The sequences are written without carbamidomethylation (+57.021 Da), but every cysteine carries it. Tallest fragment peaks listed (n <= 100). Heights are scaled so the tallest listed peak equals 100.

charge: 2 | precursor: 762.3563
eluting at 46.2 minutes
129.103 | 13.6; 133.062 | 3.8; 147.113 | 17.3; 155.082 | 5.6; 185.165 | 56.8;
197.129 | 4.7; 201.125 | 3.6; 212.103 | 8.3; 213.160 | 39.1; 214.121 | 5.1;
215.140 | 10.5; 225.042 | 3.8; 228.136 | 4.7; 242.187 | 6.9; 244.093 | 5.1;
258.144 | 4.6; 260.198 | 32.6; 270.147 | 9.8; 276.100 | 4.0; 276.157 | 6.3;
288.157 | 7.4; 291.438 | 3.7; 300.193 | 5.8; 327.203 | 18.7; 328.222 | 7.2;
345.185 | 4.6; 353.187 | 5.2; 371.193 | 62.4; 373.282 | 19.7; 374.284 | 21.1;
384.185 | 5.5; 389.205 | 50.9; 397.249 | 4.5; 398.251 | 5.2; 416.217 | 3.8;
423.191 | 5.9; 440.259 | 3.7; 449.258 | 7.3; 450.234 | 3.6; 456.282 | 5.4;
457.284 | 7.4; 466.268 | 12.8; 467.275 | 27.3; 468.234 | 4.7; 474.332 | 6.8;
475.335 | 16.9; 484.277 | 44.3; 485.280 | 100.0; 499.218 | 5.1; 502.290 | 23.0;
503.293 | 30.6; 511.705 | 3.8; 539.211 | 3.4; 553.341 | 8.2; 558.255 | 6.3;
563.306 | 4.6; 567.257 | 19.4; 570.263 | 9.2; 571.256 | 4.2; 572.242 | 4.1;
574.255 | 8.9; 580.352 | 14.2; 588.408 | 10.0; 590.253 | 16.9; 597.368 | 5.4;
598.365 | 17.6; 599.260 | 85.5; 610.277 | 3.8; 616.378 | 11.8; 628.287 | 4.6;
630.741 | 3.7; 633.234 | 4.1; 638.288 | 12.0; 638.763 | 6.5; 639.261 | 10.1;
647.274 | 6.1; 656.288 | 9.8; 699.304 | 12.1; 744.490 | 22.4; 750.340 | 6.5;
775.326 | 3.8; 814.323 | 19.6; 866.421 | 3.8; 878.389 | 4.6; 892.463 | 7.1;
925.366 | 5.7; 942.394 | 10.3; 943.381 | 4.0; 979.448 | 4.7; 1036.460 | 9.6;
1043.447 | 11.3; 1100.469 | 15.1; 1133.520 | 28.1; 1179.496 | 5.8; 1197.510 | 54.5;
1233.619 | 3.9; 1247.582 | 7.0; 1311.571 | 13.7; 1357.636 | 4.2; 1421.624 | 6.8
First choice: LVNPGTQDEFM[+15.9949]EK (99%)
Modifications: oxidation on M11; Molecular formula: C65H102N16O24S; Matched intensity: 38%; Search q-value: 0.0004; Source protein: Sulfotransferase (sult2st2, A0EXC5); Residues: 142-154; Specificity: one end was not made by the enzyme
Labelled peaks:
147.113 y(1)
276.157 y(2)
423.191 y(3)
570.263 y(4)
699.304 y(5)
814.323 y(6)
942.394 y(7)
1043.447 y(8)
1100.469 y(9)
1197.510 y(10)
599.260 y(10)(2+)
1311.571 y(11)
656.288 y(11)(2+)
213.160 b(2)
327.203 b(3)
129.103 y(1)-18
258.144 y(2)-18
878.389 y(7)-64
925.366 y(7)-17
1036.460 y(9)-64
1133.520 y(10)-64
1179.496 y(10)-18
567.257 y(10)-64(2+)
590.253 y(10)-18(2+)
647.274 y(11)-18(2+)
185.165 a(2)
499.218 internal-PGTQD

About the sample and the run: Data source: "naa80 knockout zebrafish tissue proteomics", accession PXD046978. The sample was taken from Danio rerio. Conditions of this sample: material: gut; genotype: wild type. The protease used was trypsin. Spectra from Orbitrap Exploris 480, fragmentation method HCD.